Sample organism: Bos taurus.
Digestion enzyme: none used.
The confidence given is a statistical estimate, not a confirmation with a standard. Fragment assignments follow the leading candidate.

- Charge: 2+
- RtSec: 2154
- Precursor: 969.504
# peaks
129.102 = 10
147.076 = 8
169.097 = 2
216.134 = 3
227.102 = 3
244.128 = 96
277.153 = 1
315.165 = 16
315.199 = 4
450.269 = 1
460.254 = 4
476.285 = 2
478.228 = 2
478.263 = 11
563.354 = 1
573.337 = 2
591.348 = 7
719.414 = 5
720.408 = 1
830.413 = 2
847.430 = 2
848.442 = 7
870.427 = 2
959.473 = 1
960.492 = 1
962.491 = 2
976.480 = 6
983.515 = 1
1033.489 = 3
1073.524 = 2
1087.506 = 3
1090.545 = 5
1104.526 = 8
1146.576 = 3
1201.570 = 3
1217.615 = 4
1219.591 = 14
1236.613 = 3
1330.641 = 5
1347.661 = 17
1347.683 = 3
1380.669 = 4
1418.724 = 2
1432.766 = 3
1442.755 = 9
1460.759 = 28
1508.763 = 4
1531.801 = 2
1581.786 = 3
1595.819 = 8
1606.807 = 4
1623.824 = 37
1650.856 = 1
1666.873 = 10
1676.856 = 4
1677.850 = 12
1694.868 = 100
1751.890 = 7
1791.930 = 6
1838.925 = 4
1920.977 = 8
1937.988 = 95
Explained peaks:
y(1) +Q 147.076
y(2) +P 244.128
y(3) +A 315.165
y(4) +Y 478.228
y(8) 962.491
y(11) +QEQ 1347.661
y(14) +KYI 1751.890
y(15) +S 1838.925
b(3) +VSK 315.199
b(4) +Y 478.263
b(5) +I 591.348
b(7) +QE 848.442
b(9) +QN 1090.545
b(10) +E 1219.591
b(11) +K 1347.683
b(12) +I 1460.759
b(13) +Y 1623.824
b(14) +A 1694.868
b(15) +P 1791.930
y(2)-NH3 227.102
b(2)-H2O 169.097
b(4)-H2O 460.254
b(5)-H2O 573.337
b(8)-NH3 959.473
b(9)-NH3 1073.524
b(10)-H2O 1201.570
b(12)-H2O 1442.755
b(13)-NH3 1606.807
b(14)-H2O 1676.856
b(14)-NH3 1677.850
a(4) 450.269
a(5) 563.354
a(12) 1432.766
a(14) 1666.873
precursor-H2O²⁺ 960.492
precursor 1937.988
int. SK 216.134
int. YI 277.153
int. KIYA 476.285
Peptide candidates:
- VSKYIQEQNEKIYAPQ (prob. 0.99)
Formula: C87H136N22O28
Calculated mass: 1936.9894 Da
Intensity explained: 86%
Bonds covered: 14 of 15
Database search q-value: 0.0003
Protein match: Golgin subfamily A member 7 (GOLGA7, Q5EA55)
Position in protein: 93-108
Taxon: Bos taurus